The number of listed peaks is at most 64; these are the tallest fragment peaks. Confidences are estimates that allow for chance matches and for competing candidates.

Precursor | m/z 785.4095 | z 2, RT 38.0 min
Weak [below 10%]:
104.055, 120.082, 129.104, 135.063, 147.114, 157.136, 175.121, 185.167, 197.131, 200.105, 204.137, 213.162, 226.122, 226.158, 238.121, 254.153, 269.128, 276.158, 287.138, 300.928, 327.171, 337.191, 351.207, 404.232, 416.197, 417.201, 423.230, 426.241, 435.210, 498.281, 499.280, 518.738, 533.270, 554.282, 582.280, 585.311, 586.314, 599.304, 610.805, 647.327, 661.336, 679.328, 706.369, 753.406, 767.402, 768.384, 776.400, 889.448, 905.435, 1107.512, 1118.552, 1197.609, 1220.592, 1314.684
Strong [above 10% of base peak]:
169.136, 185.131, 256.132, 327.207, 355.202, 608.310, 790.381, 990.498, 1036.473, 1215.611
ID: TGPVPQTVEGAESAAR
Reliability: 99%
Modifications: none | Theoretical neutral mass: 1568.7794 Da | Mass error: +15.9 ppm | Matched intensity: 73% | Cleavages seen: 11 of 15 | Order taken from the database: T1-G2, G10-A11, S13-A15
Fragment matches: 169.136 = int. PV-CO | 175.121 = y1 | 197.131 = int. PV | 226.122 = int. PQ | 238.121 = b3-H2O | 254.153 = int. GPV | 256.132 = b3 | 327.171 = int. PQT | 327.207 = a4 | 337.191 = b4-H2O | 351.207 = int. GPVP | 355.202 = b4 | 404.232 = y4 | 426.241 = int. VPQT | 533.270 = y5 | 599.304 = y12-H2O(2+) | 608.310 = y12(2+) | 661.336 = y7 | 706.369 = y14(2+) | 776.400 = prec-H2O(2+) | 790.381 = y8 | 889.448 = y9 | 990.498 = y10 | 1118.552 = y11 | 1197.609 = y12-H2O | 1215.611 = y12 | 1314.684 = y13

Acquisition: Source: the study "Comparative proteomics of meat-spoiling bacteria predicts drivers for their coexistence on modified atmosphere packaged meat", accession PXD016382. Proteolytic enzyme: trypsin. How were the spectra acquired? On Q Exactive HF-X, using HCD.